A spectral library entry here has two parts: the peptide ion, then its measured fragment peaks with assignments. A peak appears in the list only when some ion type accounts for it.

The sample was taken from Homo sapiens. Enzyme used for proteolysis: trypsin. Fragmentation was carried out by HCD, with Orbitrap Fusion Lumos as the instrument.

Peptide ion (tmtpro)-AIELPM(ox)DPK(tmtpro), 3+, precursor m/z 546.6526
217.100:3 <internal PM(ox)-CO>
245.095:21 <internal PM(ox)>
263.070:7 <internal M(ox)D>
274.690:21 <y2^2+>
305.214:9 <intact tag>
348.257:4 <a1>
360.122:37 <internal PM(ox)D>
376.252:21 <b1>
422.249:10 <y5-CH4SO^2+>
451.321:35 <y1>
454.248:18 <y5^2+>
461.341:2 <a2>
489.336:22 <b2>
548.373:98 <y2>
590.384:9 <a3>
618.379:100 <b3>
645.390:3 <y3-H2O>
663.400:20 <y3>
703.468:10 <a4>
713.452:2 <b4-H2O>
731.463:53 <b4>
746.437:5 <y4-CH4SO>
810.435:5 <y4>
843.490:4 <y5-CH4SO>
907.489:4 <y5>
Confidence: secure

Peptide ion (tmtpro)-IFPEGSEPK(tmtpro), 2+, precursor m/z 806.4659
227.102:3 <internal PE>
284.124:2 <internal PEG>
305.214:20 <intact tag>
390.304:28 <a1>
418.299:80 <b1>
451.320:7 <y1>
500.198:3 <internal PEGSE>
524.286:3 <y7^2+>
537.372:10 <a2>
548.373:100 <y2>
565.367:61 <b2>
597.820:4 <y8^2+>
659.405:6 <y3-H2O>
677.415:8 <y3>
763.469:2 <a4>
764.448:6 <y4>
791.463:13 <b4>
797.462:6 <precursor-H2O^2+>
821.469:22 <y5>
848.484:5 <b5>
907.521:2 <a6>
932.503:2 <y6-H2O>
935.517:9 <b6>
950.512:5 <y6>
1029.554:5 <y7-H2O>
1036.564:6 <a7>
1046.550:6 <b7-H2O>
1047.565:72 <y7>
1064.559:31 <b7>
1176.622:4 <y8-H2O>
1194.633:40 <y8>
Confidence: secure